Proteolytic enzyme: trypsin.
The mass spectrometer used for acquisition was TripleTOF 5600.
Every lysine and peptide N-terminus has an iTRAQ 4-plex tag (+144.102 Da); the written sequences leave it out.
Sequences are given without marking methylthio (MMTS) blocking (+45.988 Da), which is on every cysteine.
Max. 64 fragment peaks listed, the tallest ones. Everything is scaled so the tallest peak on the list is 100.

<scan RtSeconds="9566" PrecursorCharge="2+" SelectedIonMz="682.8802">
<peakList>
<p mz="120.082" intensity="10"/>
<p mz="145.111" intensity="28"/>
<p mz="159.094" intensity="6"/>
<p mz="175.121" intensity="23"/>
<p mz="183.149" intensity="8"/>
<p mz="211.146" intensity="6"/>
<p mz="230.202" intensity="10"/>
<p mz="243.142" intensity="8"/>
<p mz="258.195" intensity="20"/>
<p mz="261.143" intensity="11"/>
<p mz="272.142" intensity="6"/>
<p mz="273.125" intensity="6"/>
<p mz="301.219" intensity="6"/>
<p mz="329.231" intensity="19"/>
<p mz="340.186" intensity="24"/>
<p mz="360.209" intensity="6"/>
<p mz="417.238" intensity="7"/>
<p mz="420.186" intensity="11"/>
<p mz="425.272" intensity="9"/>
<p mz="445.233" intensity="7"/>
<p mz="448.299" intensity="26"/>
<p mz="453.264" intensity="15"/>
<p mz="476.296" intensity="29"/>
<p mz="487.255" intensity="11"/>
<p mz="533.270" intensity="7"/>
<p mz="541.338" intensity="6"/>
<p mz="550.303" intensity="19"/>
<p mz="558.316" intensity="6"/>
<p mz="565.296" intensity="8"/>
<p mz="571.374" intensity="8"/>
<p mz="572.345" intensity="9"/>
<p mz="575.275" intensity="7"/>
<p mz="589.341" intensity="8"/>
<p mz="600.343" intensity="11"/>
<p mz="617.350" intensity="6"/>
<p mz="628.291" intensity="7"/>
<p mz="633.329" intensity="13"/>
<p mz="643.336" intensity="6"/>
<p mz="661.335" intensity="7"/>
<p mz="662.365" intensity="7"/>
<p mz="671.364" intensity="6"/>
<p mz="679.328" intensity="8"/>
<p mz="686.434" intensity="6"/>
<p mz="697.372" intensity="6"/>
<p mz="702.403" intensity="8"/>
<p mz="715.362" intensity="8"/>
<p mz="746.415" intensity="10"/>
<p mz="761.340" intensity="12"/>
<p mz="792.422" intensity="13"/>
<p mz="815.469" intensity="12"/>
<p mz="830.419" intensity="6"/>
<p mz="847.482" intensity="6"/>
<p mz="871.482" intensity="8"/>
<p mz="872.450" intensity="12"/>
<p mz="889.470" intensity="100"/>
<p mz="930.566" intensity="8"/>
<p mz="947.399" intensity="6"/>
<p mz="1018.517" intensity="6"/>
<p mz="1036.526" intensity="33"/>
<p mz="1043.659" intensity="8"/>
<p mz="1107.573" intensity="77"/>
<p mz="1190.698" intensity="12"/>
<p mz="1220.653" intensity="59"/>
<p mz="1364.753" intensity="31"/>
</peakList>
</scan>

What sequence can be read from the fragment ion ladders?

Precursor record: m/z 682.8802 | charge 2+ | neutral mass 1363.746 Da.

y ladder (C-terminus first), start = water + proton (19.018):
y1 175.121: +156.103 = R
y? 550.303: +375.182 = residues left unassigned
y? 679.328: +129.025 = E
y? 792.422: +113.094 = L/I
y? 889.470: +97.048 = P
y? 1036.526: +147.056 = F
y? 1107.573: +71.047 = A
How far from the last y ion to MH+? 257.18 = L/I with the terminal +144.10

Start at 1.007 (a proton) and follow the b series from the N-terminus:
b1 258.195: +257.188 = L/I with the terminal +144.10
b2 329.231: +71.036 = A
b3 476.296: +147.065 = F
b5 686.434: +210.138 = a gap (could be L/I + P, in either order)
b6 815.469: +129.035 = E

Sequence with mass gaps: LAFPLE[375.182 Da]R. L is written for L/I.

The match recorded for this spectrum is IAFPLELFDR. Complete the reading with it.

- LFD: calculated 375.179, observed 375.182
Calculated mass 1363.762 Da; observed 1363.746 Da.

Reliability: 0.99
Matched peaks: imm. F at 120.082, y1 at 175.121, a1 at 230.202, b1 at 258.195, y2-NH3 at 273.125, b2 at 329.231, int(PLE) at 340.186, y3-NH3 at 420.186, y7²⁺ at 445.233, a3 at 448.299, b3 at 476.296, int(FPLE) at 487.255, y4-NH3 at 533.270, y4 at 550.303, y5-H2O at 661.335, y5 at 679.328, b5 at 686.434, int(PLELFD) at 715.362, y6 at 792.422, b6 at 815.469, y7-H2O at 871.482, y7-NH3 at 872.450, y7 at 889.470, y8-H2O at 1018.517, y8 at 1036.526, y9 at 1107.573, parent at 1364.753